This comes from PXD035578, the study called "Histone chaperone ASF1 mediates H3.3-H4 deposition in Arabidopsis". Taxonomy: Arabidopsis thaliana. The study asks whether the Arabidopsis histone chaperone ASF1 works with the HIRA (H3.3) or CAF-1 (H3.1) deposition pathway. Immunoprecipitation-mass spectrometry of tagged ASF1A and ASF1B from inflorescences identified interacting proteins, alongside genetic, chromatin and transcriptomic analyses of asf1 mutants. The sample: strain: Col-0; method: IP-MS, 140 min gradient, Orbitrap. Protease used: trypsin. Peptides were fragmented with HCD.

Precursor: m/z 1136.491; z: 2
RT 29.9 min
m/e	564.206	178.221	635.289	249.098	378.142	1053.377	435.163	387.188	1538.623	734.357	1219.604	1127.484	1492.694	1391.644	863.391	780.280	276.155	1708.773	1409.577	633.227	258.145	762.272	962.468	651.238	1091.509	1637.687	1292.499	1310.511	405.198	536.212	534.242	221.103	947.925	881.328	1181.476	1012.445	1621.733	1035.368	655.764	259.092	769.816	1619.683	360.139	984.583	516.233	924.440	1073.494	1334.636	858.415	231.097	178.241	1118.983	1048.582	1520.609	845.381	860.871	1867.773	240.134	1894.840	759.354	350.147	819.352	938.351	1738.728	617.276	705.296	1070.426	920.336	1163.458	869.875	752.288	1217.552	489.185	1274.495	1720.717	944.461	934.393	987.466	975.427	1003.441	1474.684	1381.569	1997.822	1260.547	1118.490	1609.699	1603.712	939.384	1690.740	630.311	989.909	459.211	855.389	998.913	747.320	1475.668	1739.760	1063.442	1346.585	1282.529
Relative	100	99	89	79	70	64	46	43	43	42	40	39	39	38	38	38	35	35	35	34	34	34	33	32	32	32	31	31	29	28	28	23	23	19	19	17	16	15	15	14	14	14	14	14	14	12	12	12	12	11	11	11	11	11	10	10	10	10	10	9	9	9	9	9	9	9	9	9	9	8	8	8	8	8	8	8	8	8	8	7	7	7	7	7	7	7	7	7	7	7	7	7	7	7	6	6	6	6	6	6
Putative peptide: (pyro)-QHEGESETGDKEVEVTEEEK (prob. 0.99)
Explained intensity: 85%; Backbone bonds with an ion: 18 of 19; Residues the ladder does not order: Q1-H2
Peak assignments: b5 at 564.21 | y5 at 635.29 | b2 at 249.10 | b3 at 378.14 | b10 at 1053.38 | b4 at 435.16 | y3-H2O at 387.19 | b14 at 1538.62 | y6 at 734.36 | y10 at 1219.60 | parent-H2O 2+ at 1127.48 | y13 at 1492.69 | y12 at 1391.64 | y7 at 863.39 | b7 at 780.28 | y2 at 276.16 | y15 at 1708.77 | b13 at 1409.58 | b6-H2O at 633.23 | y2-H2O at 258.15 | b7-H2O at 762.27 | y8 at 962.47 | b6 at 651.24 | y9 at 1091.51 | b15 at 1637.69 | b12-H2O at 1292.50 | b12 at 1310.51 | y3 at 405.20 | a5 at 536.21 | y4 at 534.24 | a2 at 221.10 | y17 2+ at 947.93 | b8 at 881.33 | b11 at 1181.48 | y18 2+ at 1012.45 | y14 at 1621.73 | b10-H2O at 1035.37 | b12 2+ at 655.76 | internal EE at 259.09 | b14 2+ at 769.82 | b15-H2O at 1619.68 | internal TEE at 360.14 | y4-H2O at 516.23 | y9-H2O at 1073.49 | y11 at 1334.64 | internal ET at 231.10 | b14-H2O at 1520.61 | y7-H2O at 845.38 | b16-H2O 2+ at 860.87 | b17 at 1867.77 | y17 at 1894.84 | a3 at 350.15 | b15 2+ at 819.35 | b9 at 938.35 | b16 at 1738.73 | y5-H2O at 617.28 | b13 2+ at 705.30 | b9-H2O at 920.34 | b11-H2O at 1163.46 | b16 2+ at 869.88 | a7 at 752.29 | internal TEEE at 489.19 | b16-H2O at 1720.72 | y8-H2O at 944.46 | b17 2+ at 934.39 | y18-H2O 2+ at 1003.44 | y13-H2O at 1474.68 | a15 at 1609.70 | b18-H2O 2+ at 989.91 | internal EVTE at 459.21 | b18 2+ at 998.91 | y13-NH3 at 1475.67 | b19 2+ at 1063.44